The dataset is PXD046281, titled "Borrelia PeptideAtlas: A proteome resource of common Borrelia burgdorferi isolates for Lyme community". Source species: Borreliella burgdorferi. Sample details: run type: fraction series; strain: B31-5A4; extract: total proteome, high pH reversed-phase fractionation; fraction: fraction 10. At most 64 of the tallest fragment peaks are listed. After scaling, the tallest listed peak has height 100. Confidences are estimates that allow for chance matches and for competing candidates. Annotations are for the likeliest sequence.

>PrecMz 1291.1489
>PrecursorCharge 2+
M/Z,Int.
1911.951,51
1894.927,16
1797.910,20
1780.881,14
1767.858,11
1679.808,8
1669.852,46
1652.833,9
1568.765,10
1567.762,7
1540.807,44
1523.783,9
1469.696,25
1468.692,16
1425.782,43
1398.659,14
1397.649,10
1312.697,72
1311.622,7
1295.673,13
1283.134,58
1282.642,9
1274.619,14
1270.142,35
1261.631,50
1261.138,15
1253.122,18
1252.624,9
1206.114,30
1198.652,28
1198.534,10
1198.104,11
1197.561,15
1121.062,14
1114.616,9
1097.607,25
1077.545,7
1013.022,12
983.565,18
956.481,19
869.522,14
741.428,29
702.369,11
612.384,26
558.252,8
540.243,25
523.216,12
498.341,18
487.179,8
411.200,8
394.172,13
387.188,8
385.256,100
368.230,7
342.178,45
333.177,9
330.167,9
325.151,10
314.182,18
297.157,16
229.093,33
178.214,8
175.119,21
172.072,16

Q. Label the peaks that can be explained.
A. 175.119 is y1 +R, 385.256 is y3 +PI, 498.341 is y4 +I, 612.384 is y5 +N, 741.428 is y6 +E, 869.522 is y7 +K, 983.565 is y8 +N, 1097.607 is y9 +N, 1198.652 is y10 +T, 1312.697 is y11 +N, 1425.782 is y12 +I, 1540.807 is y13 +D, 1669.852 is y14 +E, 1797.910 is y15 +Q, 1911.951 is y16 +N, 956.481 is y16++, 1013.022 is y17++ +I, 1077.545 is y18++ +E, 1121.062 is y19++ +S, 1206.114 is y21++ +GL, 368.230 is y3-NH3, 1295.673 is y11-NH3, 1523.783 is y13-NH3, 1652.833 is y14-NH3, 1780.881 is y15-NH3, 1894.927 is y16-NH3, 1282.642 is p-NH3++, 229.093 is internal NN, 330.167 is internal LSE, 387.188 is internal GLSE, 487.179 is internal NQED

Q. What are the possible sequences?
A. [Acetyl]-QGLSEINQEDINTNNKENIPIR (prob. 99%)